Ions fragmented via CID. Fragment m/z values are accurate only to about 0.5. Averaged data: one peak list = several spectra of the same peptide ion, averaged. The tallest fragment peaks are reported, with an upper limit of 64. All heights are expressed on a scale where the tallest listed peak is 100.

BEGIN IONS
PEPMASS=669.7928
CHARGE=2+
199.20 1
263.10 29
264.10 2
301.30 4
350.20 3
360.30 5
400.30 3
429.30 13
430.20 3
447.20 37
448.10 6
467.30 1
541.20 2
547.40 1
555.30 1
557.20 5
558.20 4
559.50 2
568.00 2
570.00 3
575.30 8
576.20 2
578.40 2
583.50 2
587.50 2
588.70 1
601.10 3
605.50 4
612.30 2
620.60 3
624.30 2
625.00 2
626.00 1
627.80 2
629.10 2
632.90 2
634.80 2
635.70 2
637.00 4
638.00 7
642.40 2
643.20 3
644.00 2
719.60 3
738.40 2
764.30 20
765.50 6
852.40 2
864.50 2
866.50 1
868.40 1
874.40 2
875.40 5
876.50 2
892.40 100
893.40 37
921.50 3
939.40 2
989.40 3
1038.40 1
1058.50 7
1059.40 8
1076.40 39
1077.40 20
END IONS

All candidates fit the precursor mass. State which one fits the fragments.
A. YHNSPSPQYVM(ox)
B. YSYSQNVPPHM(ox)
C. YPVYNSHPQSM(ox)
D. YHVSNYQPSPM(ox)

Answer: D
How many b and y ions match? 4 for A, 5 for B, 4 for C and 17 for D.

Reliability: very high, 99%
Peak identities:
y2: 263.10
y3: 350.20
y4: 447.20
y5: 575.30
b3: 400.30
b6: 764.30
b7: 892.40
b8: 989.40
b9: 1076.40
y4-H2O: 429.30
y5-H2O: 557.20
b7-H2O: 874.40
b7-NH3: 875.40
b9-H2O: 1058.50
b9-NH3: 1059.40
y4 isotope: 448.10
y5 isotope: 576.20
b7-NH3 isotope: 876.50
b7 isotope: 893.40
b9 isotope: 1077.40